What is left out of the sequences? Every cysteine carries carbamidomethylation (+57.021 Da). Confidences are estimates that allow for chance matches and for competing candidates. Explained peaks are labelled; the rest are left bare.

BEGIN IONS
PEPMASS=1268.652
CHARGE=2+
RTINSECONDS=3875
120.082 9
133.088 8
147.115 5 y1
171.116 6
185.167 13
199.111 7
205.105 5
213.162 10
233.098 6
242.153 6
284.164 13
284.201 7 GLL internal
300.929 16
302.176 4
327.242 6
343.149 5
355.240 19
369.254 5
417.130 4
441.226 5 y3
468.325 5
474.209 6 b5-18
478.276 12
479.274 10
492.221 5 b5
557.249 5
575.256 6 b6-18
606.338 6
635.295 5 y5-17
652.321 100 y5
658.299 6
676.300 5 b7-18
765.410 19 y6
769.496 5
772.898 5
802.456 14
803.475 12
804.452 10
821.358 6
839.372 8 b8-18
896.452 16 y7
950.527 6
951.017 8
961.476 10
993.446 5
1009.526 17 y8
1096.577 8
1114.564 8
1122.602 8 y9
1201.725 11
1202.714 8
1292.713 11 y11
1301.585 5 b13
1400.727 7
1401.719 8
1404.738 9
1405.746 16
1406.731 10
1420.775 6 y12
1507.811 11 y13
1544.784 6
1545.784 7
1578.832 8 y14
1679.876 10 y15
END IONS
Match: TGTMTTTYTASQGLLLMIPNMYK
Posterior probability: 99%
PTMs: none | Elemental formula: C111H182N26O35S3 | Intensity explained: 42% | Cleavages seen: 14 of 22 | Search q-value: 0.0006 | Precursor neutral mass: 2535.289 Da

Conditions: Conditions of this sample: material: bacterial cells; medium: meat simulation medium; time: exponential growth phase. Proteins were proteolysed with trypsin. Fragment spectra were generated by HCD and measured on Q Exactive HF-X.